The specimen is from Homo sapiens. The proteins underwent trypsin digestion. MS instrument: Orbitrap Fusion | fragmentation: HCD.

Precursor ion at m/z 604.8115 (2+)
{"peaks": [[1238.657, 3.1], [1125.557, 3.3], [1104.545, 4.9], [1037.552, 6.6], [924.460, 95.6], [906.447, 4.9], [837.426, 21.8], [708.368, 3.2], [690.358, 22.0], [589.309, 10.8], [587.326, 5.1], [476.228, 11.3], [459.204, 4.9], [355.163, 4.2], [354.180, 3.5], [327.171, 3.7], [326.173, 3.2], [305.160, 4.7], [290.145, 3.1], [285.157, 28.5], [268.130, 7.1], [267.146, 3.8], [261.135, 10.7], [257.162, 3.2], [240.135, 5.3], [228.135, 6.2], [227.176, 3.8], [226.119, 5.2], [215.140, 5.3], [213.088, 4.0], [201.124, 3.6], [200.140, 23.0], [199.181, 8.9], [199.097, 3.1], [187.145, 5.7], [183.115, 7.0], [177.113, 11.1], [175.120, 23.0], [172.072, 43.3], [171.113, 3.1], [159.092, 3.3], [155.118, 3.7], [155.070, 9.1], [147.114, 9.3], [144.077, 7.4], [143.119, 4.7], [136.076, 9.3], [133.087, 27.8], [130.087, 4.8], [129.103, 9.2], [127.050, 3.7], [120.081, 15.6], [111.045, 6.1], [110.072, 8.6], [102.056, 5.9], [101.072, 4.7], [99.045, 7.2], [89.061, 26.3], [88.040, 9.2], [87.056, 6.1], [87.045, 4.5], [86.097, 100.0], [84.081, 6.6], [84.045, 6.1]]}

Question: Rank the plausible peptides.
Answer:
1. NGISFTIWDR | firm, 99%

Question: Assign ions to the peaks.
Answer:
m/z 86.097: immonium L/I
m/z 924.460: y7
m/z 172.072: b2
m/z 285.157: b3
m/z 175.120: y1
m/z 690.358: y5
m/z 837.426: y6
m/z 120.081: immonium F
m/z 476.228: y3
m/z 589.309: y4
m/z 88.040: immonium D
m/z 144.077: a2
m/z 268.130: b3-NH3
m/z 183.115: internal IS-H2O
m/z 1037.552: y8
m/z 87.056: a1
m/z 187.145: internal TI-CO
m/z 215.140: internal TI
m/z 459.204: y3-NH3
m/z 906.447: y7-H2O
m/z 143.119: internal GI-CO
m/z 355.163: b4-NH3
m/z 267.146: b3-H2O
m/z 201.124: internal IS
m/z 354.180: b4-H2O
m/z 159.092: immonium W
m/z 257.162: a3
m/z 290.145: y2
m/z 171.113: internal GI

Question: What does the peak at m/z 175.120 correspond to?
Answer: The ion y1 gives the peak at m/z 175.120; it corresponds to the last residue (R), charge 1+.

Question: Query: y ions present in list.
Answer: y1, y2, y3, y4, y5, y6, y7 and y8.

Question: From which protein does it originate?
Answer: Ubiquitin-like modifier-activating enzyme 6 (UBA6, A0AVT1), residues 948 to 957.